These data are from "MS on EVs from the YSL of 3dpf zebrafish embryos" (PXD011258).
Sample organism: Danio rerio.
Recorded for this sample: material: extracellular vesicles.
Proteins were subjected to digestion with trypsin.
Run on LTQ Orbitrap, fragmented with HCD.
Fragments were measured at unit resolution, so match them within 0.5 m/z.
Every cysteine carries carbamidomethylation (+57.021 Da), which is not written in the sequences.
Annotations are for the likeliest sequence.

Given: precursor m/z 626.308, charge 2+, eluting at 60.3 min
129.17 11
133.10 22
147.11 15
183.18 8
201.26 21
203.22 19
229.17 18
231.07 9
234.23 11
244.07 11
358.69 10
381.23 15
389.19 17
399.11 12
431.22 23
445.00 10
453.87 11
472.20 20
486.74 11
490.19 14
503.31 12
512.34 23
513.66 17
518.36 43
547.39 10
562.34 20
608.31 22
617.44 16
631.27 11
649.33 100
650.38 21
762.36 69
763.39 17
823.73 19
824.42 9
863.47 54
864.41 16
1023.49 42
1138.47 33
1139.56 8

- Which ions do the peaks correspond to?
  147.11 is y1, 431.22 is y4, 518.36 is y5, 649.33 is y6, 762.36 is y7, 863.47 is y8, 1023.49 is y9, 512.34 is y9++, 1138.47 is y10, 229.17 is b2, 389.19 is b3, 490.19 is b4, 129.17 is y1-H2O, 472.20 is b4-H2O, 201.26 is a2, 617.44 is precursor-H2O++, 650.38 is y6 13C, 763.39 is y7 13C, 864.41 is y8 13C, 1139.56 is y10 13C

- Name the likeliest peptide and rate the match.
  {"LDCTIMSGNLK": "high, 99%"}